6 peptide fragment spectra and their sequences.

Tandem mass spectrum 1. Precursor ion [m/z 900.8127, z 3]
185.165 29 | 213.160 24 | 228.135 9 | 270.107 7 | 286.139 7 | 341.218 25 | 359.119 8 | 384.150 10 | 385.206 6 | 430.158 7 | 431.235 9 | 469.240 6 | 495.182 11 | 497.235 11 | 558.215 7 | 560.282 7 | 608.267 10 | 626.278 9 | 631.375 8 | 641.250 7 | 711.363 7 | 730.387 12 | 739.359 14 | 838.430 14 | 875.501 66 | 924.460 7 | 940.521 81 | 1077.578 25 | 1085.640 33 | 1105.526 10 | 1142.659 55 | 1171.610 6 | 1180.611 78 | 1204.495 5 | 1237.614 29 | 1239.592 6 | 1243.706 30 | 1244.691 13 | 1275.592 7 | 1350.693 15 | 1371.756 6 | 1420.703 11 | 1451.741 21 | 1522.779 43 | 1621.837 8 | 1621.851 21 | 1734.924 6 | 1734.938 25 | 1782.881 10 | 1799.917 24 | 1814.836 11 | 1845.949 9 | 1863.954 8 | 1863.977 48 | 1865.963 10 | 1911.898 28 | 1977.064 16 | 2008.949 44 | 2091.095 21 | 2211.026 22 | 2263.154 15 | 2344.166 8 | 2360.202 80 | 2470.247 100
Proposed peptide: IVQPGDNIELVATLC(cam)HPIAVEAGQR (confident)
Precursor error: +3.6 ppm; Bond coverage: 17 of 24; Order taken from the database: I1-V2, G5-D6, P17-I18, A19-V20, A22-R25
Peak annotations: 185.165 is a_2 | 213.160 is b_2 | 228.135 is int VQ | 270.107 is int PGD | 341.218 is b_3 | 384.150 is int PGDN | 431.235 is y_4 | 497.235 is int PGDNI | 560.282 is y_5 | 626.278 is int PGDNIE | 730.387 is y_7 | 940.521 is y_9 | 1077.578 is y_10 | 1171.610 is y_22-H2O++ | 1180.611 is y_22++ | 1237.614 is y_11 | 1350.693 is y_12 | 1451.741 is y_13 | 1522.779 is y_14 | 1621.851 is y_15 | 1734.938 is y_16 | 1845.949 is y_17-H2O | 1863.977 is y_17 | 1977.064 is y_18 | 2091.095 is y_19 | 2263.154 is y_21 | 2360.202 is y_22 | 2470.247 is y_23-H2O

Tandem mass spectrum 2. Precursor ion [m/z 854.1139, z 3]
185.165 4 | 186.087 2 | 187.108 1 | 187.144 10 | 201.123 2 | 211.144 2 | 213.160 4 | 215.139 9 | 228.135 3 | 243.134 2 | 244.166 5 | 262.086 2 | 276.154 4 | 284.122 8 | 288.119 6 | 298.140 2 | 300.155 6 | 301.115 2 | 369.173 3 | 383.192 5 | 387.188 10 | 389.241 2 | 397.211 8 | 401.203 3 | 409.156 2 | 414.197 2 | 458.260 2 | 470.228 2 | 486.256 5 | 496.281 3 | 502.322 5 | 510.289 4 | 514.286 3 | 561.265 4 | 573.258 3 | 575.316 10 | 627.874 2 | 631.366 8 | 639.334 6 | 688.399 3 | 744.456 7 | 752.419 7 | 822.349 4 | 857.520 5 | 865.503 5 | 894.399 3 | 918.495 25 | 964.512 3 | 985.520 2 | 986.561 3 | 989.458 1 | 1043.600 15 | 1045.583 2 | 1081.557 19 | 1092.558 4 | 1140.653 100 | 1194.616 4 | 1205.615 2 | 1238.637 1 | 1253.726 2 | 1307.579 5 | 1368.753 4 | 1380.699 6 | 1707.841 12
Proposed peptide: VSEAVTC(cam)FLNADLPGELIELLEK (confident)
Precursor error: +2.2 ppm; Bond coverage: 15 of 22; Order taken from the database: V1-S2, E3-A4, T6-F8, L9-A11, E22-K23
Peak annotations: 186.087 is int NA | 187.108 is b_2 | 201.123 is int VT | 211.144 is int LP | 215.139 is int EL-CO | 228.135 is int LN | 243.134 is int EL | 262.086 is int TC(cam) | 276.154 is y_2 | 284.122 is int PGE | 288.119 is int SEA | 298.140 is b_3-H2O | 300.155 is int EAV | 301.115 is int NAD | 369.173 is b_4-H2O | 383.192 is int DLPG | 387.188 is b_4 | 389.241 is y_3 | 397.211 is int ADLP | 401.203 is int EAVT | 409.156 is int TC(cam)F | 414.197 is int LNAD | 458.260 is a_5 | 486.256 is b_5 | 502.322 is y_4 | 510.289 is int PGELI | 631.366 is y_5 | 639.334 is int PGELIE | 744.456 is y_6 | 857.520 is y_7 | 894.399 is b_8 | 986.561 is y_8 | 989.458 is b_9-H2O | 1043.600 is y_9 | 1140.653 is y_10 | 1253.726 is y_11 | 1307.579 is b_12 | 1368.753 is y_12

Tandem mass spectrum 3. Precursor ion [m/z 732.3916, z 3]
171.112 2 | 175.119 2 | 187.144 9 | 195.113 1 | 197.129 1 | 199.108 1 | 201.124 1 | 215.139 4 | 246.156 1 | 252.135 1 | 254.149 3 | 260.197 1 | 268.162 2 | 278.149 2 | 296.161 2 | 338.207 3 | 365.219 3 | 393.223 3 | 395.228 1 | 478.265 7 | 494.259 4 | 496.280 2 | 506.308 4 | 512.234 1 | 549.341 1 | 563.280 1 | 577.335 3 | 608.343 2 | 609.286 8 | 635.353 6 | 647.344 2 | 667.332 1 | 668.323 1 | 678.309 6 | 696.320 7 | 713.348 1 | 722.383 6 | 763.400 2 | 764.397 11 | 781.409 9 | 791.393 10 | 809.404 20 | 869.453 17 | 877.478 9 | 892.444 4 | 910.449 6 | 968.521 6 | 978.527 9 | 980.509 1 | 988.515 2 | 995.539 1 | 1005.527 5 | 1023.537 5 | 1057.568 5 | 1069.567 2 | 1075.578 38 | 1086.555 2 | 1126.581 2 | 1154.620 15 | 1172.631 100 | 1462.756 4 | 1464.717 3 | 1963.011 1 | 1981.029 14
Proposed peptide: TLPPGLEDSLPPTLEELFAR (confident)
Precursor error: +0.4 ppm; Bond coverage: 12 of 19; Order taken from the database: T1-L2, P3-S9
Peak annotations: 171.112 is int GL | 175.119 is y_1 | 187.144 is a_2 | 195.113 is int PP | 197.129 is b_2-H2O | 199.108 is int PT | 201.124 is int SL | 215.139 is b_2 | 246.156 is y_2 | 252.135 is int PPG | 278.149 is int PPT-H2O | 296.161 is int PPT | 365.219 is int LPPG | 393.223 is y_3 | 395.228 is int SLPP | 494.259 is int PPGLE | 506.308 is y_4 | 512.234 is int PGLED | 609.286 is int PPGLED | 635.353 is y_5 | 667.332 is int PPTLEE | 764.397 is y_6 | 877.478 is y_7 | 892.444 is b_9-H2O | 910.449 is b_9 | 978.527 is y_8 | 995.539 is a_10 | 1005.527 is b_10-H2O | 1023.537 is b_10 | 1057.568 is y_9-H2O | 1075.578 is y_9 | 1154.620 is y_10-H2O | 1172.631 is y_10 | 1963.011 is y_18-H2O | 1981.029 is y_18

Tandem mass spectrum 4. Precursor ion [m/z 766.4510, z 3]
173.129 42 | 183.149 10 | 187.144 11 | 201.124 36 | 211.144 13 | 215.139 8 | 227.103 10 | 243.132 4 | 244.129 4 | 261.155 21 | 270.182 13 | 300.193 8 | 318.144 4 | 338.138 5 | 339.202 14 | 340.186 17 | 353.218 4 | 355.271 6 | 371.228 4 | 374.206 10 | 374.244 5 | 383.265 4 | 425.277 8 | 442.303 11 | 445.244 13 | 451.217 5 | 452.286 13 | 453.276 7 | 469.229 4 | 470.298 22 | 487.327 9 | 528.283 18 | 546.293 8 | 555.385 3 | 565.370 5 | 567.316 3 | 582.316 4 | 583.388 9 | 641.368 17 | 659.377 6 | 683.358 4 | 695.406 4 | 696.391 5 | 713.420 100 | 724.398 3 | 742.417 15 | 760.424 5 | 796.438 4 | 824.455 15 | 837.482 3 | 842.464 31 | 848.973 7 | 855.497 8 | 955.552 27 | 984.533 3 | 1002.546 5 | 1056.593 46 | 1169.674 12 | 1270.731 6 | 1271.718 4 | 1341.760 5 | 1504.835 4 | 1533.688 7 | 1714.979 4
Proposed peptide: SLVGLIPLYATLTLEPELINK (confident)
Precursor error: +0.8 ppm; Bond coverage: 15 of 20; Order taken from the database: S1-L2, G4-L5, P7-L8, P16-E17, N20-K21
Peak annotations: 173.129 is a_2 | 183.149 is int IP-CO | 187.144 is int TL-CO | 201.124 is b_2 | 211.144 is int IP | 215.139 is int TL | 227.103 is int EP | 243.132 is int LE | 244.129 is y_2-NH3 | 261.155 is y_2 | 270.182 is int LVG | 300.193 is b_3 | 339.202 is b_4-H2O | 340.186 is int LEP | 374.206 is int PLY | 374.244 is y_3 | 383.265 is int LVGL | 442.303 is a_5 | 445.244 is int PLYA | 452.286 is b_5-H2O | 469.229 is int LEPE | 470.298 is b_5 | 487.327 is y_4 | 546.293 is int PLYAT | 555.385 is a_6 | 565.370 is b_6-H2O | 567.316 is int PELIN | 583.388 is b_6 | 659.377 is int PLYATL | 695.406 is y_6-H2O | 696.391 is y_6-NH3 | 713.420 is y_6 | 824.455 is y_7-H2O | 842.464 is y_7 | 848.973 is y_15-H2O++ | 955.552 is y_8 | 1056.593 is y_9 | 1169.674 is y_10 | 1270.731 is y_11 | 1341.760 is y_12 | 1504.835 is y_13 | 1714.979 is y_15

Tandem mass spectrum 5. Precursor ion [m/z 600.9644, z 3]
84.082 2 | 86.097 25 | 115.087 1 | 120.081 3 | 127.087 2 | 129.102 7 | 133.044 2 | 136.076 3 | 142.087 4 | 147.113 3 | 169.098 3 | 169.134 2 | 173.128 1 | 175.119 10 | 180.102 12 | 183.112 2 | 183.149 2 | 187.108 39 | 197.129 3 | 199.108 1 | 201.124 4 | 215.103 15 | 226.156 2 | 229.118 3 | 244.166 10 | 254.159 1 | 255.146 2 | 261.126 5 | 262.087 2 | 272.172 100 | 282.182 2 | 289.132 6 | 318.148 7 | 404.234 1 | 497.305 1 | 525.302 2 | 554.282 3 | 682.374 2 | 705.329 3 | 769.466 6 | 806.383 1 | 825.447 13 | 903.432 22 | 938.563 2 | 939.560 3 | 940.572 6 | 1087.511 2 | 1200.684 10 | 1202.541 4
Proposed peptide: DVIDGSTC(cam)KPLDLDPR (fairly confident)
Precursor error: -0.6 ppm; Bond coverage: 4 of 15; Order taken from the database: D1-V2, I3-K9, P10-D14
Peak annotations: 84.082 is immonium K-NH3 | 86.097 is immonium L/I | 133.044 is immonium C(cam) | 175.119 is y_1 | 187.108 is a_2 | 201.124 is int ID-CO | 215.103 is b_2 | 226.156 is int KP | 229.118 is int ID | 254.159 is y_2-H2O | 255.146 is y_2-NH3 | 262.087 is int TC(cam) | 272.172 is y_2 | 289.132 is int C(cam)K | 554.282 is int PLDLD | 825.447 is y_7

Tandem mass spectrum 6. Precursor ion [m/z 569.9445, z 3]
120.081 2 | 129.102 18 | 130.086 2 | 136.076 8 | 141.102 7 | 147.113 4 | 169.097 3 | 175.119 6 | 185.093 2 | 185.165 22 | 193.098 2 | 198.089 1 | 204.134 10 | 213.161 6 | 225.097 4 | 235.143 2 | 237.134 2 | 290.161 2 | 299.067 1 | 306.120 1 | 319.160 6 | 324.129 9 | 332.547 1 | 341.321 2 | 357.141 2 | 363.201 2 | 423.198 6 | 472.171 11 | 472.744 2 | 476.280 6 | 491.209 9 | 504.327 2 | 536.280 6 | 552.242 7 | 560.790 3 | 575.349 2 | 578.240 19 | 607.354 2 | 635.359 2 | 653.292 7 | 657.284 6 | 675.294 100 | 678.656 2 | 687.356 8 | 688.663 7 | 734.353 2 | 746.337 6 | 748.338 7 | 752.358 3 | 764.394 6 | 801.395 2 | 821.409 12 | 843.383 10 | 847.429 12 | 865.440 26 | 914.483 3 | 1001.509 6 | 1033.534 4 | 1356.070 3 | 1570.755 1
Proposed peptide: LVGEHVETPAPSGDDGK (confident)
Precursor error: +0.3 ppm; Bond coverage: 12 of 16; Order taken from the database: L1-V2, G3-H5, G13-D14
Peak annotations: 129.102 is y_1-H2O | 130.086 is y_1-NH3 | 141.102 is int PA-CO | 147.113 is y_1 | 169.097 is int PA | 185.093 is int PS | 185.165 is a_2 | 204.134 is y_2 | 213.161 is b_2 | 237.134 is int HV | 306.120 is int GEH-H2O | 319.160 is y_3 | 324.129 is int GEH | 357.141 is int PSGD | 423.198 is int VGEH | 472.744 is b_9-H2O++ | 491.209 is y_5 | 536.280 is b_5 | 578.240 is y_6 | 607.354 is a_6 | 635.359 is b_6 | 657.284 is y_7-H2O | 675.294 is y_7 | 746.337 is y_8 | 748.338 is y_15++ | 764.394 is b_7 | 843.383 is y_9 | 847.429 is b_8-H2O | 865.440 is b_8 | 1033.534 is b_10

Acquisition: This one is from Sordaria macrospora. Mycelium grown 3 d in liquid BMM; anti-TagRFP-T immunoprecipitation on Protein G Dynabeads; SDS-PAGE, lanes cut into 4 pieces, tryptic in-gel digestion, C18 StageTips; nanoLC C18 94 min gradient, Q Exactive HF, top10 HCD DDA; MaxQuant LFQ. The enzyme used for digestion was trypsin. MS used: Q Exactive HF. Charge deconvolution was applied to those fragments whose charge was readable.